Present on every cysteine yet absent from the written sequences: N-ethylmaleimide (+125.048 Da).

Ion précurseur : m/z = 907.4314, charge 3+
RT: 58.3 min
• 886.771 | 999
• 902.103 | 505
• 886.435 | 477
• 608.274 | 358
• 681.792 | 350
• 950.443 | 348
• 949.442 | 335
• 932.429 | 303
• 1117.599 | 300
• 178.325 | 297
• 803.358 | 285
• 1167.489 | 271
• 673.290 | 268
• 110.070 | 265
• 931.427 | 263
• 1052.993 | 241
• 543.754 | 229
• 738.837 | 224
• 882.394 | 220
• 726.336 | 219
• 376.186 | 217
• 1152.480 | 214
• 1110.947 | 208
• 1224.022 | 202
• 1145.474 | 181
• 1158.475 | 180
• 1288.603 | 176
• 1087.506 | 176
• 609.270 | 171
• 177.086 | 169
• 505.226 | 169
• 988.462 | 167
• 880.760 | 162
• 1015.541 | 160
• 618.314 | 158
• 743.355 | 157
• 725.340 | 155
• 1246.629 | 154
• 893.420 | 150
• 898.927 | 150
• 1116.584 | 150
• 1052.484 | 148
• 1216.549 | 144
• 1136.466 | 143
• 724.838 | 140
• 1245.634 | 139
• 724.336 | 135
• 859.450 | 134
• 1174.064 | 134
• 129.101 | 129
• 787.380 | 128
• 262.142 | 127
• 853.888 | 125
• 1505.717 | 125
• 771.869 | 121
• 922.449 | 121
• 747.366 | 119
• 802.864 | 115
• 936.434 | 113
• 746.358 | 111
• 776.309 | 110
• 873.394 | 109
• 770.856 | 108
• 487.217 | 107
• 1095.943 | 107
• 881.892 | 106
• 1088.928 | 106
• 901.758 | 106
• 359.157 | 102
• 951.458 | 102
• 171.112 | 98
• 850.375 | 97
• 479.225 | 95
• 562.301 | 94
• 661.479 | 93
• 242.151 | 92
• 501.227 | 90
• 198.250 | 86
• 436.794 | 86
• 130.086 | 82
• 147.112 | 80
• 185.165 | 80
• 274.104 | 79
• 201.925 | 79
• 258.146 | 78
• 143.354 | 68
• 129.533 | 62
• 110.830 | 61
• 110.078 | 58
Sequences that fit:
1. TREGNDLYHEM[Oxidation]IETGVIQLENDK [99%]
Mods: oxidation on M11
Molecular formula: C114H182N32O43S
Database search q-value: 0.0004
Fragment ions: 886.44 (y15 2+) | 608.27 (b10 2+) | 681.79 (b11 2+) | 950.44 (b8 iso1) | 949.44 (b8) | 932.43 (b8-NH3) | 673.29 (b6) | 110.07 (Imm-H) | 931.43 (b16 2+) | 543.75 (b9 2+) | 882.39 (b15 2+ iso1) | 376.19 (y3) | 505.23 (y4) | 1015.54 (y9) | 618.31 (y5) | 1246.63 (y11 iso1) | 1116.58 (y10) | 1245.63 (y11) | 859.45 (y7) | 129.10 (y1-H2O) | 262.14 (y2) | 802.86 (b13 2+) | 746.36 (y6) | 487.22 (y4-H2O) | 881.89 (b15 2+) | 901.76 (parent-NH3 3+) | 359.16 (y3-NH3) | 130.09 (y1-NH3) | 147.11 (y1) | 258.15 (internal TGV)

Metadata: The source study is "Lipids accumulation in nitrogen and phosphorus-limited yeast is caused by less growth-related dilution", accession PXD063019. Species listed for the study: Yarrowia lipolytica and Rhodotorula toruloides. The sample: strain: IFO0880; material: cells; method: label-free data-dependent acquisition, Orbitrap Fusion Lumos. Enzymatic digestion was performed using trypsin. Precursor fragmentation: HCD.